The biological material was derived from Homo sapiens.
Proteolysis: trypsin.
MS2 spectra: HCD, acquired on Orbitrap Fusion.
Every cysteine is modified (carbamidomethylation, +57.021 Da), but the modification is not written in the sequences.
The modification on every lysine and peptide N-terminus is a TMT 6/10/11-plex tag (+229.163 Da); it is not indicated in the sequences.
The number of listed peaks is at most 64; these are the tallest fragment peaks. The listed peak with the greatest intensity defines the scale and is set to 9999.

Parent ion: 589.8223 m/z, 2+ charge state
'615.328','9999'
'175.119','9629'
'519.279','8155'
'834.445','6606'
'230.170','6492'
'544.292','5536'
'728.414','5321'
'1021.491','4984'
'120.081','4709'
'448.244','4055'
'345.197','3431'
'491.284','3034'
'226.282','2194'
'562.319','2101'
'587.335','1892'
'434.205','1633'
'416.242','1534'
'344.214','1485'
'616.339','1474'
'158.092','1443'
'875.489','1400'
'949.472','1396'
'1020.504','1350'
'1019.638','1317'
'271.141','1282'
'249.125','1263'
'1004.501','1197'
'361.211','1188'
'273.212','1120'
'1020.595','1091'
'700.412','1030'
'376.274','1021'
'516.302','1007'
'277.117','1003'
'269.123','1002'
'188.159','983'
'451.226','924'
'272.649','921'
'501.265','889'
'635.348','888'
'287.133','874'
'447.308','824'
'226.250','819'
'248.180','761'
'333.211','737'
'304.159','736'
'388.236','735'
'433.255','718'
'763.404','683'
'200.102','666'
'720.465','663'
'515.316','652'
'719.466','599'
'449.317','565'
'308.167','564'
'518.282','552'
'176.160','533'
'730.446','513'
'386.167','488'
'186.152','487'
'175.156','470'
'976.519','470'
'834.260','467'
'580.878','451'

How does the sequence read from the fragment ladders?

Precursor (2+) at m/z 589.8223: neutral mass 1177.630 Da.

From the C-terminus, the y series, with water plus one proton (19.018) as its origin:
y1 175.119: +156.101 = R
y2 304.159: +129.040 = E
y3 451.226: +147.067 = F
y5 635.348: +184.122 = perhaps A + L/I (order unknown)
y6 763.404: +128.056 = Q
y7 834.445: +71.041 = A
Final y -> MH+: 344.19 = D with the terminal +229.16

b ions read from the N-terminal end; the starting point is a proton (1.007):
b1 345.197: +344.190 = D with the terminal +229.16
b3 544.292: +199.095 = perhaps A + Q (order unknown)
b4 615.328: +71.036 = A
b5 728.414: +113.086 = L/I
b6 875.489: +147.075 = F
MH+ minus water minus the last b ion: 285.14 = perhaps E + R, or V + W (order unknown)

Calculated mass 1177.629 Da; matched peptide DAQAIFER. The masses do not tell L from I, so that choice is not read from the ladders.

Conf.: 99%
Peaks accounted for: 175.119 y(1), 304.159 y(2), 451.226 y(3), 635.348 y(5), 763.404 y(6), 834.445 y(7), 345.197 b(1), 544.292 b(3), 615.328 b(4), 728.414 b(5), 875.489 b(6), 158.092 y(1)-17, 287.133 y(2)-17, 434.205 y(3)-17, 388.236 a(2), 516.302 a(3), 587.335 a(4), 200.102 int(AQ), 249.125 int(FE-28), 271.141 int(AQA), 277.117 int(FE), 120.081 immonium F, 230.170 whole tag